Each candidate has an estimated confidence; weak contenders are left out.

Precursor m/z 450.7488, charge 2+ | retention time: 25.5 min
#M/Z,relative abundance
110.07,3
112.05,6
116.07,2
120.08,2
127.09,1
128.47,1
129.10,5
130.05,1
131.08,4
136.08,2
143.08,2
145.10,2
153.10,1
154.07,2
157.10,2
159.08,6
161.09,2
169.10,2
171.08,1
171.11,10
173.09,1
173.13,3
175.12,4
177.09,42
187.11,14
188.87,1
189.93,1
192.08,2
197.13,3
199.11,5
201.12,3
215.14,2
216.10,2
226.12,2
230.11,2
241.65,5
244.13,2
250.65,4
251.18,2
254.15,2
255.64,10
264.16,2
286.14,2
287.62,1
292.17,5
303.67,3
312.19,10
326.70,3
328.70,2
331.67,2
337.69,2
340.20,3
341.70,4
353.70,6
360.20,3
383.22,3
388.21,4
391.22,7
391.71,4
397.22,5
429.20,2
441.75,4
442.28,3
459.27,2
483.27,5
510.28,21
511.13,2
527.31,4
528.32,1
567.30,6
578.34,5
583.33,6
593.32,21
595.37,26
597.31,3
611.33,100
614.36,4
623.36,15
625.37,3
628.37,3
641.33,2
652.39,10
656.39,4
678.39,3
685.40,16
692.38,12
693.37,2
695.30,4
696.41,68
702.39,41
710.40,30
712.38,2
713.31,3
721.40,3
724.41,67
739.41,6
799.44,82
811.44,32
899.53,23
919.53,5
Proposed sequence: TPGRAQISA
Est. probability: 0.99
Modified residues: none; Explained intensity: 62%; Organism: Homo sapiens
Marked peaks: 159.08 (y_2-H2O+), 171.11 (a_2+), 173.13 (internal IS-CO), 177.09 (y_2+), 199.11 (b_2+), 201.12 (internal IS), 353.70 (b_7-H2O++), 391.22 (y_8-H2O++), 391.71 (y_8-NH3++), 397.22 (b_8-H2O++), 441.75 (parent-H2O++), 483.27 (b_5+), 510.28 (internal PGRAQ), 583.33 (a_6+), 593.32 (b_6-H2O+), 611.33 (b_6+), 623.36 (internal PGRAQI), 696.41 (a_7+), 702.39 (y_7+), 724.41 (b_7+), 799.44 (y_8+), 811.44 (b_8+)

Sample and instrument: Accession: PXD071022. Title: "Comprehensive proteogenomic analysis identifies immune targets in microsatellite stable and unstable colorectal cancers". Species of origin: Homo sapiens. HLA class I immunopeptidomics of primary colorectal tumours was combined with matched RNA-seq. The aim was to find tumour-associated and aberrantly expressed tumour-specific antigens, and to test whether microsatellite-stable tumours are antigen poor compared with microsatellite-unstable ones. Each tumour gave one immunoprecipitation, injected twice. Recorded for this sample: material: primary tumor tissue (colon); clinical group: colorectal adenocarcinoma; extract: HLA class I peptides (W6/32 immunoprecipitation). The samples were not digested with a protease. Acquired on Orbitrap Ascend.